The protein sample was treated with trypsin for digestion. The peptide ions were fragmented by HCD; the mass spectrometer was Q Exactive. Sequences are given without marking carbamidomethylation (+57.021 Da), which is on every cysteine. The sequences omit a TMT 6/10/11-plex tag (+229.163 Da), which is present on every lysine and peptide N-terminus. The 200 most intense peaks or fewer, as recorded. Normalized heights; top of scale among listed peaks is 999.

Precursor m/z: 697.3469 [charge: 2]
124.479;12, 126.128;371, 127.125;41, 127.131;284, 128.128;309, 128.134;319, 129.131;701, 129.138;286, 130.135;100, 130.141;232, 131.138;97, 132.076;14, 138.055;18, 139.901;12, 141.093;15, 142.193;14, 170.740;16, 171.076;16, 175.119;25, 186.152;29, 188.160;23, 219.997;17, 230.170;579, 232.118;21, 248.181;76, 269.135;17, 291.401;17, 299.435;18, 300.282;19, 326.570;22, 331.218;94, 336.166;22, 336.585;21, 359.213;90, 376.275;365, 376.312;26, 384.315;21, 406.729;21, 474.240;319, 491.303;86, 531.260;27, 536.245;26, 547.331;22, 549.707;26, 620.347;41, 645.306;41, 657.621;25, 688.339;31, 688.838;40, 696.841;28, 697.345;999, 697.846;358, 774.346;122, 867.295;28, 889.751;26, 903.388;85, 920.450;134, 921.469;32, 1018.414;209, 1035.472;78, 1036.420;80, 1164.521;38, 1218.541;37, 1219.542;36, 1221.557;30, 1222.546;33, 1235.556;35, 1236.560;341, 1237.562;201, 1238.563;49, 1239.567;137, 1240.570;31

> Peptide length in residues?
8 amino acid residues.

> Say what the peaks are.
  376.275 y1 +K
  491.303 y2 +D
  620.347 y3 +E
  920.450 y6 +GNE
  1035.472 y7 +D
  359.213 b1 +E
  474.240 b2 +D
  531.260 b3 +G
  645.306 b4 +N
  774.346 b5 +E
  903.388 b6 +E
  1018.414 b7 +D
  331.218 a1
  688.339 prec-H2O++
  688.838 prec-NH3++
  697.345 prec++
  230.170 cleaved tag
  126.128 reporter
  127.125 reporter
  127.131 reporter
  128.128 reporter
  128.134 reporter
  129.131 reporter
  129.138 reporter
  130.135 reporter
  130.141 reporter
  131.138 reporter
  697.846 prec++ 13C

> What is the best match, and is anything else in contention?
EDGNEEDK - 99%

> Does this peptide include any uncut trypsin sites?
It has none.

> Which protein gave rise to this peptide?
Y-box-binding protein 1 (YBX1, P67809), residues 257 to 264.